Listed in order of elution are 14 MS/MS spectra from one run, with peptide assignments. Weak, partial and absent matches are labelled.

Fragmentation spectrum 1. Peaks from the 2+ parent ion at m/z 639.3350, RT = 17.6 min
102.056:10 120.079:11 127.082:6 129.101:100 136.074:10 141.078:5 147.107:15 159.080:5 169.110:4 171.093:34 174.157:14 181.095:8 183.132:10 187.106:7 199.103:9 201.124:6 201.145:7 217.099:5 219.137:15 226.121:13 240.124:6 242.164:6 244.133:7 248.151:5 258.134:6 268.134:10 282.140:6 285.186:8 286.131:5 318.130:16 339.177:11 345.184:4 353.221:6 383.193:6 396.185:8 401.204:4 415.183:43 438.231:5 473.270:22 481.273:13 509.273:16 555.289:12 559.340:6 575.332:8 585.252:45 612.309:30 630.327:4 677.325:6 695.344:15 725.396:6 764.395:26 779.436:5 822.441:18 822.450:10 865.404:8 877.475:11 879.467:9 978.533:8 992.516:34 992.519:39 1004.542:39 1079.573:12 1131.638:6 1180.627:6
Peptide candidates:
1) PTTTIGSFPQTK: 0.90
Fragment assignments:
ion	m/z
imm F	120.08
y1-H2O	129.10
b2-H2O	181.10
b3-H2O	282.14
y6-H2O^2	345.18
b4-H2O	383.19
b4	401.20
y4	473.27
p-H2O^2	630.33
y7	764.40
y8	877.48
y9	978.53
y10	1079.57
y11	1180.63

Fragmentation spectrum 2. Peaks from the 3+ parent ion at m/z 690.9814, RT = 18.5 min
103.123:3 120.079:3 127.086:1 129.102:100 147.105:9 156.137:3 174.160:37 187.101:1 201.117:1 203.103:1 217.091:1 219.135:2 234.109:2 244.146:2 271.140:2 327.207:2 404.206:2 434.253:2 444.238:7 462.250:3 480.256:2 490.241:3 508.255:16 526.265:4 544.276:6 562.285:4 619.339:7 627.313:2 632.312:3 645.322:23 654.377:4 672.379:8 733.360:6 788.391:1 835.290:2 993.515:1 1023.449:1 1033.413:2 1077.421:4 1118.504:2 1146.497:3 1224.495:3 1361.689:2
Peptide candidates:
1) DDDTNHHIEFITAASNNR via the M+1 peak: 0.90
Fragment assignments:
ion	m/z
imm F	120.08
y4	490.24
y6	632.31
y7	733.36
b7	835.29
y9	993.52
b9	1077.42
b10	1224.50

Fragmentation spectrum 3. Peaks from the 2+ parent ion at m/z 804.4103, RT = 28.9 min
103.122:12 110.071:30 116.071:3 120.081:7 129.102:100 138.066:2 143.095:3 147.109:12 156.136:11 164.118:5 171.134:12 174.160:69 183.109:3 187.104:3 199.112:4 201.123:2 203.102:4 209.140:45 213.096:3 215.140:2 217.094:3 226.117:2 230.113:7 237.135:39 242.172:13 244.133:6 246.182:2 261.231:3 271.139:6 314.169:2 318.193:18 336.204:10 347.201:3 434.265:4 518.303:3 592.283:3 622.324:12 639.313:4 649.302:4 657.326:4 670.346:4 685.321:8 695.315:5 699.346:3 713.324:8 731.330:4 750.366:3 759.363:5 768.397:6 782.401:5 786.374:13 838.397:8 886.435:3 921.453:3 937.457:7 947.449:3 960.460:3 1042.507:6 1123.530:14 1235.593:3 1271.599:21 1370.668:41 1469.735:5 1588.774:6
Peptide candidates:
1) HVVFGEVTDGMSTVK via the M+2 peak: 0.90
Fragment assignments:
ion	m/z
imm H	110.07
imm F	120.08
y1-H2O	129.10
a2	209.14
b2	237.14
y2	246.18
b3-H2O	318.19
b3	336.20
y4	434.27
y6	622.32
b7	768.40
y8	838.40
y11	1123.53

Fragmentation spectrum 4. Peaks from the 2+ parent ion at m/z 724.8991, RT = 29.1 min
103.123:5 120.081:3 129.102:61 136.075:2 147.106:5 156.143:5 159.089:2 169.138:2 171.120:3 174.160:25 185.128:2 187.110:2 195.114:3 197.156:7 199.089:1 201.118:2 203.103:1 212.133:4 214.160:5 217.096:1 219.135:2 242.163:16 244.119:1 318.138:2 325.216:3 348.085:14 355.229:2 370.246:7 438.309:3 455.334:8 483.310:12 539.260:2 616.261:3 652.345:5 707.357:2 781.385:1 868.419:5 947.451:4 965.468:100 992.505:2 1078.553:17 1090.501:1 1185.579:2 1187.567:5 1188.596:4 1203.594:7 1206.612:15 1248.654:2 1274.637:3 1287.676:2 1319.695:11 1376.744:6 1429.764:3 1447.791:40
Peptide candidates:
1) KLQIPSELGYGSR via the M+1 peak: 0.99
Fragment assignments:
ion	m/z
imm Y	136.08
b3	370.25
y5	539.26
y6	652.35
y7	781.39
y8	868.42
y9-H2O	947.45
y9	965.47
y10	1078.55
y11-H2O	1188.60
y11	1206.61
y12	1319.70
p	1447.79

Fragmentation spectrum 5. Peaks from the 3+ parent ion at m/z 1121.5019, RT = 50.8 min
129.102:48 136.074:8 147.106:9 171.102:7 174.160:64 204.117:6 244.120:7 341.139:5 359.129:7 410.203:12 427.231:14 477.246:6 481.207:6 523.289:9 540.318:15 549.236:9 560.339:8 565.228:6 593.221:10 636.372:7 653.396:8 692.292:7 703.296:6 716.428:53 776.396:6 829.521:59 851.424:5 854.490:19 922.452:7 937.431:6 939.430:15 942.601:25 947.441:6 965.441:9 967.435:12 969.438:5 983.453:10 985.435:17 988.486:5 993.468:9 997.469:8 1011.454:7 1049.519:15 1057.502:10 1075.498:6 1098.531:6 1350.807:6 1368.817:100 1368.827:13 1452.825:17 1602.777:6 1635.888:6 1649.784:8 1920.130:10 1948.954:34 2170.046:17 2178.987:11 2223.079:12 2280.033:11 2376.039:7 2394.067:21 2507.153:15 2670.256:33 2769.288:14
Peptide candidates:
1) N(deam)GADYAVYINTGQEFDGSDAGARPDEAVSWGK via the M+1 peak: 0.90
Fragment assignments:
ion	m/z
y1-H2O	129.10
imm Y	136.07
y4	477.25
a6	565.23
b6	593.22
b7	692.29
y7	776.40
y9	988.49
y16	1602.78
y21	2178.99
y22	2280.03
y23-H2O	2376.04
y23	2394.07
y24	2507.15
y25	2670.26
y26	2769.29

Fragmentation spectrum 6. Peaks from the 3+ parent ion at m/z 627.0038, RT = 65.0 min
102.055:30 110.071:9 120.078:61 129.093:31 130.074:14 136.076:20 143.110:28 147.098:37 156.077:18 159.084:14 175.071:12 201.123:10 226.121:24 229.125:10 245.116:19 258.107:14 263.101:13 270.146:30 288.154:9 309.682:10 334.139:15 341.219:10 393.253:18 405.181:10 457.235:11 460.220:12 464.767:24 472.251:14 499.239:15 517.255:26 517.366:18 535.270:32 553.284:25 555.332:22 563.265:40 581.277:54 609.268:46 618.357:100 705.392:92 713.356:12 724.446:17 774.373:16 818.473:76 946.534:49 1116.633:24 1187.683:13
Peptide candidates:
1) SSIFDAAAGIQLSPQFVK: 0.99
Fragment assignments:
ion	m/z
b2	175.07
int. DAA	258.11
b3-H2O	270.15
b3	288.15
y5^2	309.68
int. FDA	334.14
y3	393.25
int. SPQF	460.22
y8-H2O^2	464.77
int. PQFV	472.25
y5	618.36
y6	705.39
y7	818.47
y8	946.53
y10	1116.63
y11	1187.68

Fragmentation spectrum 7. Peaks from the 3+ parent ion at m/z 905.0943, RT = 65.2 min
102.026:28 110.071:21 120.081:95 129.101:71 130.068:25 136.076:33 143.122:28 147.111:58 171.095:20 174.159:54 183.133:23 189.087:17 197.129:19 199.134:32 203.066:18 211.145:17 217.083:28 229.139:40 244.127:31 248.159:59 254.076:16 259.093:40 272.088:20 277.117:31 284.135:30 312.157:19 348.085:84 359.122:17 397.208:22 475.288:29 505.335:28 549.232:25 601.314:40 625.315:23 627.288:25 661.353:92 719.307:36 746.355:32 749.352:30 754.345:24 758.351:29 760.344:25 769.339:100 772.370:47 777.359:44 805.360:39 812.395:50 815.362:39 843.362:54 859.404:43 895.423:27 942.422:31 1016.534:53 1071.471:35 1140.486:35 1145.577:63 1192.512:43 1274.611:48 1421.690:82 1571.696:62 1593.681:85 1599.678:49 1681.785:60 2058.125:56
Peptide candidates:
1) DSSSAGGSSTGGIGAVFEELNQGENITK via the M+1 peak: 0.90
Fragment assignments:
ion	m/z
imm F	120.08
y1-H2O	129.10
y1	147.11
b2	203.07
y4-H2O^2	229.14
y2	248.16
b3-H2O	272.09
b4-H2O	359.12
y4	475.29
y6	661.35
y7-NH3	772.37
y9	1016.53
y10	1145.58
b15	1192.51
y11	1274.61
y12	1421.69

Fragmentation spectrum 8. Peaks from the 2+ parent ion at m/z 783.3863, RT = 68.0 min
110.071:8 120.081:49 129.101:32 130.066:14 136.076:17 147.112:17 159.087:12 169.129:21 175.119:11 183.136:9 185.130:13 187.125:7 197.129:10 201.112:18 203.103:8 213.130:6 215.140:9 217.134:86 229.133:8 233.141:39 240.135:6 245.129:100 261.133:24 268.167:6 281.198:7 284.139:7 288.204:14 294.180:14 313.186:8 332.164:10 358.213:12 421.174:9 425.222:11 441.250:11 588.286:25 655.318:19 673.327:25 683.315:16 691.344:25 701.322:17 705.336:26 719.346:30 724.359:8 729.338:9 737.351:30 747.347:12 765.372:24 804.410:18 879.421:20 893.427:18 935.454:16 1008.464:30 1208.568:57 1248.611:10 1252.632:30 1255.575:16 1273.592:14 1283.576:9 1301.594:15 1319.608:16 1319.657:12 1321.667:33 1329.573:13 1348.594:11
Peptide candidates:
1) PFITVDYAAYMFK: 0.99
Fragment assignments:
ion	m/z
imm F	120.08
y1-H2O	129.10
imm Y	136.08
y1	147.11
a2	217.13
b2	245.13
y2	294.18
b3	358.21
int. DYAA	421.17
y3	425.22
b4-H2O	441.25
y4	588.29
y7	893.43
y8	1008.46
y10	1208.57
y11	1321.67

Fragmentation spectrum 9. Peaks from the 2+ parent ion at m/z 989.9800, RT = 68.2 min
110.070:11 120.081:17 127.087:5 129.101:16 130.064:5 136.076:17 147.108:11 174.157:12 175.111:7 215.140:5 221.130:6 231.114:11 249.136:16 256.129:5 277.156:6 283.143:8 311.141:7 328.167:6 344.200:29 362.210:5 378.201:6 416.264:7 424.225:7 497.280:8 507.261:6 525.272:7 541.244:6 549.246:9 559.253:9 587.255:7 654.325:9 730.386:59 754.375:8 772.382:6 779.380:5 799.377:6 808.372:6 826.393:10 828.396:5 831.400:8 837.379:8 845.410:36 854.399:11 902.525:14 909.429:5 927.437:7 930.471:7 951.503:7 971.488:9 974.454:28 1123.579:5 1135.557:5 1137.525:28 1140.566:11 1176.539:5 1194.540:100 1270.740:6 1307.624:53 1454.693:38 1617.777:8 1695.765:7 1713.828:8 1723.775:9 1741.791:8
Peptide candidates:
1) FTLYFLGYEN(deam)GQEGIAR: 0.99
Fragment assignments:
ion	m/z
imm F	120.08
imm Y	136.08
int. TL	215.14
a2	221.13
b2-H2O	231.11
int. LY	277.16
int. YF-CO	283.14
int. YF	311.14
b3-H2O	344.20
b3	362.21
int. TLY	378.20
y4	416.26
int. LYF	424.23
a4	497.28
b4-H2O	507.26
b4	525.27
y12^2	654.33
y7	730.39
y8-NH3	828.40
y8	845.41
y9	974.45
y10	1137.53
y11-H2O	1176.54
y11	1194.54
y12	1307.62
y13	1454.69
y14	1617.78
y15-NH3	1713.83

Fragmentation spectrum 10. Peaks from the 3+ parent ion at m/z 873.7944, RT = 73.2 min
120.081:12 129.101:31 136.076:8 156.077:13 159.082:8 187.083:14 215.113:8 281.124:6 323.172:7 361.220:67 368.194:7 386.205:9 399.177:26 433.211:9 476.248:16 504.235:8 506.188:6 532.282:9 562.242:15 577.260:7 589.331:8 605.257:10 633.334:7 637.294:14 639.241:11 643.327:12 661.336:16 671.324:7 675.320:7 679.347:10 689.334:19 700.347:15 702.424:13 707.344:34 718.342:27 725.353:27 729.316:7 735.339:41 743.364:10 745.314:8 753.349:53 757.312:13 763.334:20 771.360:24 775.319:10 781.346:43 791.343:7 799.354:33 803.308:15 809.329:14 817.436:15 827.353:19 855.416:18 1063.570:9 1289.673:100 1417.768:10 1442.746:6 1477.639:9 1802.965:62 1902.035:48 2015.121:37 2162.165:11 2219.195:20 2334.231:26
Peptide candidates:
1) ADVDGFLVGGASLKPEFVDIIN(deam)SRV: 0.99
Fragment assignments:
ion	m/z
imm F	120.08
y3	361.22
int. DGFL	433.21
y4	476.25
a6	577.26
y5	589.33
b6	605.26
b7	718.34
y7	817.44
y9	1063.57
y11	1289.67
y12	1417.77
y18	1902.04
y19	2015.12
y20	2162.17
y21	2219.20
y22	2334.23

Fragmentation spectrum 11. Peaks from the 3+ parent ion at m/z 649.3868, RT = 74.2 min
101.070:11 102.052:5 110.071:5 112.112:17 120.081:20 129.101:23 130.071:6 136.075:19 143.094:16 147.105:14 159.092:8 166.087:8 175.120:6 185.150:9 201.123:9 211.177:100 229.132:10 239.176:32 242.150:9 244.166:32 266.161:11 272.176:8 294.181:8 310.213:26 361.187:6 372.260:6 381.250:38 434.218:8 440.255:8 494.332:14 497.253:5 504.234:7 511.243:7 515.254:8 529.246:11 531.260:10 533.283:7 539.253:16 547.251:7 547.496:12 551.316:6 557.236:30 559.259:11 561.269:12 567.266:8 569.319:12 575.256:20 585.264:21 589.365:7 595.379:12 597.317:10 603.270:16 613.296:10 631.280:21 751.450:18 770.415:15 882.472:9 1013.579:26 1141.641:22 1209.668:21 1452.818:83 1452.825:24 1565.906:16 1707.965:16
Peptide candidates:
1) (+26)-IVAALPTIQYVLEHKPK: 0.90
Fragment assignments:
ion	m/z
imm Q	101.07
imm H	110.07
a1	112.11
y1-H2O	129.10
imm Y	136.08
a2	211.18
b2	239.18
int. IQ	242.15
y2	244.17
int. HK	266.16
b3	310.21
y3	372.26
b4	381.25
b5	494.33
y6	751.45
y8	1013.58
y9	1141.64
y12	1452.82
y13	1565.91
y15	1707.97

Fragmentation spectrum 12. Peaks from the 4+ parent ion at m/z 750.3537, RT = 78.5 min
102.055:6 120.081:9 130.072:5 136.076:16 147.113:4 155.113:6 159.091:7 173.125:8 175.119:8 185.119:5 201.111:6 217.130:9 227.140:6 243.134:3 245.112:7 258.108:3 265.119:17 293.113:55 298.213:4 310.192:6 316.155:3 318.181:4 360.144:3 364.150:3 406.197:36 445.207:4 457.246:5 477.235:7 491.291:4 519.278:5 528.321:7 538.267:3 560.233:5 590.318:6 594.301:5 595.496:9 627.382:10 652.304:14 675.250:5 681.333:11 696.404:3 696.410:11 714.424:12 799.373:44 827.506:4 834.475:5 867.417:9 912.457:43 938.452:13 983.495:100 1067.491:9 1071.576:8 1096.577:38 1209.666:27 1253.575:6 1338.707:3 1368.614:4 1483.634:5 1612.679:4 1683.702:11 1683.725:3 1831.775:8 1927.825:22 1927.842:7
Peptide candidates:
1) (+26)-KYPIVSIEDPFAEDDWEAWSHFYK: 0.85
Fragment assignments:
ion	m/z
imm E	102.06
imm F	120.08
imm Y	136.08
y1	147.11
imm W	159.09
b2	318.18
int. PFAE	445.21
y3	457.25
b4	528.32
int. PFAED	560.23
y4	594.30
b5	627.38
y5	681.33
b6-H2O	696.41
b6	714.42
b7	827.51
y6	867.42
y7	938.45
y8	1067.49
b9	1071.58
y9	1253.58
y10	1368.61
y11	1483.63
y12	1612.68
y13	1683.70
y15	1927.83

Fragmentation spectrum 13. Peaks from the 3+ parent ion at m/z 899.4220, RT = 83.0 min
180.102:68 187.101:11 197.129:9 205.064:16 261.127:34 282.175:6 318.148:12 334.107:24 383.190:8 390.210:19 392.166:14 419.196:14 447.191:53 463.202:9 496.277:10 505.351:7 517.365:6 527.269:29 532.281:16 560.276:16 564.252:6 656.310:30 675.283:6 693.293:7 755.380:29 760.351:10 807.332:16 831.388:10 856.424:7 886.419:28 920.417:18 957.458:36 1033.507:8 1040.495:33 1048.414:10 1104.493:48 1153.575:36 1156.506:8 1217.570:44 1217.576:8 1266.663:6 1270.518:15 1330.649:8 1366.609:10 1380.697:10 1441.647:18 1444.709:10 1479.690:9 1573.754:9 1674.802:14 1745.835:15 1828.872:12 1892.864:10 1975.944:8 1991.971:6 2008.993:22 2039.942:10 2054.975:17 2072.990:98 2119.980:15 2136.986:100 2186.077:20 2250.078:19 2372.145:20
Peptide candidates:
1) IM(diox)GELPFMATENIIM(ox)AMVEHGASR: 0.40
2) IMGELPFM(diox)ATENIIM(ox)AMVEHGASR: 0.40
Fragment assignments, taking the likeliest candidate:
ion	m/z
y4	390.21
int. IM(ox)AM	463.20
y5	527.27
y6	656.31
y7	755.38
y8	886.42
y9	957.46
y10-CH4SO	1040.50
y10	1104.49
y11-CH4SO	1153.58
y11	1217.58
y12-CH4SO	1266.66
b12	1366.61
y13	1444.71
b13	1479.69
y14	1573.75
y15	1674.80
y16	1745.84

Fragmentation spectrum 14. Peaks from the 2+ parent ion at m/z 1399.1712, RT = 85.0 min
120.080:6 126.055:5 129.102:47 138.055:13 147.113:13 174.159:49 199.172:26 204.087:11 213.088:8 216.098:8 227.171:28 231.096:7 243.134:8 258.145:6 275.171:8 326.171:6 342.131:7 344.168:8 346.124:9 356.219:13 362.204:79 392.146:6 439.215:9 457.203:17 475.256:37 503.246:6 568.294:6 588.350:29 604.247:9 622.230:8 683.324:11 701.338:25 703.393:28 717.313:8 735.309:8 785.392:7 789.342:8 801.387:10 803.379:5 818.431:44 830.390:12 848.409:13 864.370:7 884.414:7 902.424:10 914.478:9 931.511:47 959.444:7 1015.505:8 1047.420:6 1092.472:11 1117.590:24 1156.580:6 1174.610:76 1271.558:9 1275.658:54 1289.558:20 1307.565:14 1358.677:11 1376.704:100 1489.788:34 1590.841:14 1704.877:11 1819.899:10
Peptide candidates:
1) LLETEDFEDNTITTGWLDDLISQK via the M+1 peak: 0.99
Fragment assignments:
ion	m/z
imm F	120.08
y1-H2O	129.10
y1	147.11
int. ET-H2O	213.09
int. NT	216.10
b2	227.17
int. ET	231.10
int. LE	243.13
y2-NH3	258.15
y2	275.17
int. TED	346.12
b3	356.22
y3	362.20
int. EDF	392.15
b5-H2O	568.29
b6-H2O	683.32
b6	701.34
y6	703.39
y7	818.43
b7-H2O	830.39
b7	848.41
y8-NH3	914.48
y8	931.51
b8-H2O	959.44
b9	1092.47
y9	1117.59
y10	1174.61
y11	1275.66
b11-H2O	1289.56
b11	1307.57
y12-H2O	1358.68
y12	1376.70
y13	1489.79
y14	1590.84
y15	1704.88
y16	1819.90

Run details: The sample was digested using trypsin.